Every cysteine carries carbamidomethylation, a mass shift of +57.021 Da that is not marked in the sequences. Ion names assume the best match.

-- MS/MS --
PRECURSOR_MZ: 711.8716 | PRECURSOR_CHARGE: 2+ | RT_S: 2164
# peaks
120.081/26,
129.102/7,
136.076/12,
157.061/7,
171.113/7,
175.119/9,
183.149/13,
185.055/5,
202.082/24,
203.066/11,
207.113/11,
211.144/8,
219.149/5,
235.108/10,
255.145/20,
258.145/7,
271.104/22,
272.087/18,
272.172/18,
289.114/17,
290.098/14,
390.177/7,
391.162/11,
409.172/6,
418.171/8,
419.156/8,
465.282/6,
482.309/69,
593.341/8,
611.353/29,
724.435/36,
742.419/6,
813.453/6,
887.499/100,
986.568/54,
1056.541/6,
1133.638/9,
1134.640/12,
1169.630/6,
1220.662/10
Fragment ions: 120.081 Imm-F | 136.076 Imm-Y | 175.119 y(1)+ | 183.149 int. PL-CO | 185.055 b(2)-NH3+ | 202.082 b(2)+ | 207.113 int. SF-CO | 211.144 int. PL | 235.108 int. SF | 255.145 y(2)-NH3+ | 271.104 b(3)-H2O+ | 272.087 b(3)-NH3+ | 272.172 y(2)+ | 289.114 b(3)+ | 418.171 b(4)-H2O+ | 419.156 b(4)-NH3+ | 465.282 y(4)-NH3+ | 482.309 y(4)+ | 593.341 y(5)-H2O+ | 611.353 y(5)+ | 724.435 y(6)+ | 887.499 y(7)+ | 986.568 y(8)+ | 1133.638 y(9)+ | 1134.640 y(9)+ M+1 | 1220.662 y(10)+
Possible peptides:
  SNSFVYLEPLPR with an M+1 precursor: 0.90
PTMs: none | Cleavages seen: 9 of 11 | Observed mass: 1421.729 Da (M+1 peak)

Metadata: The sample is from Homo sapiens. The sample: strain: TC-71; material: extracellular vesicles from cell culture medium; health: Ewing sarcoma; medium: IMDM with 10% vesicle-depleted fetal bovine serum; time: 24 h conditioning; extract: RIPA lysate, tryptic digest. Cleavage enzyme: trypsin. The instrument used was Q Exactive.